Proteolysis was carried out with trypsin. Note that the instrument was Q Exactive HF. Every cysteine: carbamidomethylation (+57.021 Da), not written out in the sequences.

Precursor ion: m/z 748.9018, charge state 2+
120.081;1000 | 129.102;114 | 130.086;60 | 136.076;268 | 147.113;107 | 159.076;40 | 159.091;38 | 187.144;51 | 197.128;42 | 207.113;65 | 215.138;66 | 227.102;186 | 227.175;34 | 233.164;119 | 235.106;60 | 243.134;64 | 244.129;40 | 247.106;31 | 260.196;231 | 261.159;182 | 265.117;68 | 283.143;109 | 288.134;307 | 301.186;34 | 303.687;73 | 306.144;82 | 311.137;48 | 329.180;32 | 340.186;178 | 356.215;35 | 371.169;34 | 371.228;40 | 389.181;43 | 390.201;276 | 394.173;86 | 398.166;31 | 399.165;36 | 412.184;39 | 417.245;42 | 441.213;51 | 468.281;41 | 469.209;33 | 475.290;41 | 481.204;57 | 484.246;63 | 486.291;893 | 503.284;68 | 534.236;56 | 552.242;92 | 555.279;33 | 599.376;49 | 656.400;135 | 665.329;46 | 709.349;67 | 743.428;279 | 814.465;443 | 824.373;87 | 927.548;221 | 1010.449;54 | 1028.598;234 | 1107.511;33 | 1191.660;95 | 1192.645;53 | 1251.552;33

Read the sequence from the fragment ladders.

In neutral form, the 2+ precursor at m/z 748.9018 has a mass of 1495.789 Da.

Take water plus a proton (19.018) as the start and read the y series from the C-terminus:
y1 147.113: +128.095 = K
y2 260.196: +113.083 = L/I
y4 486.291: +226.095 = a gap consistent with E + P
y5 599.376: +113.085 = L/I
y6 656.400: +57.024 = G
y7 743.428: +87.028 = S
y8 814.465: +71.037 = A
y9 927.548: +113.083 = L/I
y10 1028.598: +101.050 = T
y11 1191.660: +163.062 = Y
The gap from the last y ion to the whole peptide (MH+) is 305.14, which corresponds to an unassigned stretch

For the b series, read from the N-terminus and start from a proton (1.007):
b2 159.076: +158.069 = a gap consistent with A + S, or G + T
b3 306.144: +147.068 = F
b4 469.209: +163.065 = Y

These singly charged ions give only part of the sequence: [gap 158.069]FYTLASGL[gap 226.095]LK. Each L may be isoleucine.

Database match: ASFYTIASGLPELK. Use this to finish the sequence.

The gap of 158.069 is AS, calculated 158.069.
The gap of 226.095 is PE, calculated 226.095.
Whole peptide: calculated 1495.792 Da, measured 1495.789.

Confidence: 99%
Peak labels:
mz,ion
120.081,imm(F)
486.291,y4+
814.465,y8+
288.134,b3-H2O+
743.428,y7+
136.076,imm(Y)
1028.598,y10+
260.196,y2+
927.548,y9+
227.102,internal PE
340.186,internal LPE
656.400,y6+
129.102,y1-H2O+
283.143,internal FY-CO
147.113,y1+
1191.660,y11+
552.242,b5-H2O+
394.173,internal FYT-H2O
306.144,b3+
265.117,internal YT
215.138,internal TI
207.113,internal SF-CO
243.134,internal EL
235.106,internal SF
130.086,y1-NH3+
187.144,internal TI-CO
441.213,a4+
599.376,y5+
311.137,internal FY
665.329,b6-H2O+
197.128,internal TI-H2O
468.281,y4-H2O+
159.076,b2+
371.228,y3-H2O+
412.184,internal FYT
469.209,b4+
329.180,internal IASG
247.106,internal YT-H2O